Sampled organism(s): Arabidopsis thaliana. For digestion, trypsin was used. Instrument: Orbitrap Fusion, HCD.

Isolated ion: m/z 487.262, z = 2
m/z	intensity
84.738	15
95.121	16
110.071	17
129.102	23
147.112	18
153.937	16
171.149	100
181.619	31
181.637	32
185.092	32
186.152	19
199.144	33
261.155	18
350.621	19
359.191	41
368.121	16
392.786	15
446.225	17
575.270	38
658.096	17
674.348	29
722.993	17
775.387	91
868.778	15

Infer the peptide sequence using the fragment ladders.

Converting the precursor at m/z 487.262 (2+) to neutral mass gives 972.509 Da.

y series from the C-terminal end, starting value H2O + H+ (19.018):
y1 147.112: +128.094 = K
y3 359.191: +212.079 = maybe D + P; order not shown
y4 446.225: +87.034 = S
y5 575.270: +129.045 = E
y6 674.348: +99.078 = V
y7 775.387: +101.039 = T
MH+ - last y ion: 198.13 = a mass that would fit V + V

That gives (198.13 Da)TVES(212.079 Da)K; these steps do not settle the rest.

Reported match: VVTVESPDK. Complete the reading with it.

- VV: calculated 198.137, observed 198.13
- PD: calculated 212.080, observed 212.079
Peptide mass: 972.513 Da (calculated).

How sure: 0.99
Ion assignments:
- 147.112: y1+ +K
- 359.191: y3+ +PD
- 446.225: y4+ +S
- 575.270: y5+ +E
- 674.348: y6+ +V
- 775.387: y7+ +T
- 199.144: b2+ +VV
- 129.102: y1-H2O+
- 171.149: a2+
- 185.092: internal SP